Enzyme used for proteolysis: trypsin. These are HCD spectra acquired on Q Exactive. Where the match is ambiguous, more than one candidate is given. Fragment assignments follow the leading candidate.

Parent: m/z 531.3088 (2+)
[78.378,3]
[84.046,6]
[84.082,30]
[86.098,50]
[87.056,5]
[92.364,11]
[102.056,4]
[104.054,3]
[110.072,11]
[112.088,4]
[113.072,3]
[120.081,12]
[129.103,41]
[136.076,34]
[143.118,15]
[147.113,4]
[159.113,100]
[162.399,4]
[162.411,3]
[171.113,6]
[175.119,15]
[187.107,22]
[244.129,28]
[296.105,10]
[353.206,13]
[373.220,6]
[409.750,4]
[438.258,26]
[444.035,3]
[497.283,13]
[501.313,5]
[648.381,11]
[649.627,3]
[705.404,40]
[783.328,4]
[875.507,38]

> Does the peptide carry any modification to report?
No reportable modification.

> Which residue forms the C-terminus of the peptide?
R = arginine.

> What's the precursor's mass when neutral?
The value is 1060.603 Da, the product of (m/z − 1.00728) and 2.

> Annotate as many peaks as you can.
y1+	175.119
y3+	373.220
y4+	501.313
y5+	648.381
y6+	705.404
y6++	353.206
y7++	409.750
y8+	875.507
y8++	438.258
b2+	187.107
b3+	244.129
a2+	159.113
internal-GL-CO	143.118
internal-GL	171.113
imm. K-NH3	84.082
imm. L/I	86.098
imm. R-NH3	112.088
imm. F	120.081

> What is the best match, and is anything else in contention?
SVGLGFKTPR
Est. probability: 0.99

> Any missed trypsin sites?
1 missed: after K7.

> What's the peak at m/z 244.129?
The signal at m/z 244.129 is annotated b3+: the first 3 residues (SVG), charge 1+.